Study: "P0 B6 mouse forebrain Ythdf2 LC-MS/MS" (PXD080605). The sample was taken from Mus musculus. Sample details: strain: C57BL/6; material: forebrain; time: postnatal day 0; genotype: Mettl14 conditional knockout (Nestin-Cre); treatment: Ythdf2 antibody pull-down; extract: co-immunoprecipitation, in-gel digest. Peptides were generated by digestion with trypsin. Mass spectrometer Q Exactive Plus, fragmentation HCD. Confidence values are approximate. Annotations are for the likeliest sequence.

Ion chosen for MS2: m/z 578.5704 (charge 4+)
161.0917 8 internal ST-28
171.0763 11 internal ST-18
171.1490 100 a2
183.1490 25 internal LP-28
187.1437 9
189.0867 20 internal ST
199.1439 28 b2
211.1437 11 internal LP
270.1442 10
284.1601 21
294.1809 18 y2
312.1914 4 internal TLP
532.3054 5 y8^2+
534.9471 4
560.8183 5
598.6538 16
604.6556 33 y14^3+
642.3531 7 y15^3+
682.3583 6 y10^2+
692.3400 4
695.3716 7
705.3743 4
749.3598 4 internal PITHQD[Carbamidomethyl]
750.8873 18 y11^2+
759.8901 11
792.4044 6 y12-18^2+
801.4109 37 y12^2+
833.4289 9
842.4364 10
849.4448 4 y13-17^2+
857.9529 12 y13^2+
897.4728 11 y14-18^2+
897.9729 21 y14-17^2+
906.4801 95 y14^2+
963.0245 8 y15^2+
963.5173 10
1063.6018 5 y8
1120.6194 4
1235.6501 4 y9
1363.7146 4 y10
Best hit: VVSTLPITHQD[Carbamidomethyl]WLRGKEFK
ID confidence: 40%
Close rivals: VVSTLPITHQDWLRGKE[Carbamidomethyl]FK (prob. 20%); VVSTLPITHQDWLRGK[Carbamidomethyl]EFK (prob. 10%); other (prob. 30%)
The peaks do not settle the modification site.
Measured neutral mass: 2310.252 Da